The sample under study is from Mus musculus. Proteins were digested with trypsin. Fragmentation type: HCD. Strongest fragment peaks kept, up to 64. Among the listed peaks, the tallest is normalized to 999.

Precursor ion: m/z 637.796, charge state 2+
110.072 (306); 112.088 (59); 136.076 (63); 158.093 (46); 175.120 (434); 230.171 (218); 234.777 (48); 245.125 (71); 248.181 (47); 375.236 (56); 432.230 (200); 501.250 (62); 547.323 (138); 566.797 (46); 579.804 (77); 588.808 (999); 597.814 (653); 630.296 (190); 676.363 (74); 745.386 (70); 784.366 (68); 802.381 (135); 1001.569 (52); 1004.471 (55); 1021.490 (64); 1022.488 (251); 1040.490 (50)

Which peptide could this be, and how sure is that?
(tmt)-SDS(ph)EATISR, near certain

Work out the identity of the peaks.
- 112.088: Imm-R-NH3
- 158.093: y1-NH3
- 175.120: y1
- 230.171: tag ion
- 245.125: y2-NH3
- 375.236: y3
- 432.230: b2
- 501.250: b3-H3PO4
- 547.323: y5
- 588.808: prec-H3PO4²⁺
- 630.296: b4-H3PO4
- 676.363: y6
- 745.386: y7-H3PO4
- 802.381: b6-H3PO4

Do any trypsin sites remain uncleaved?
None present.

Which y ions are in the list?
y1, y3, y5 and y6.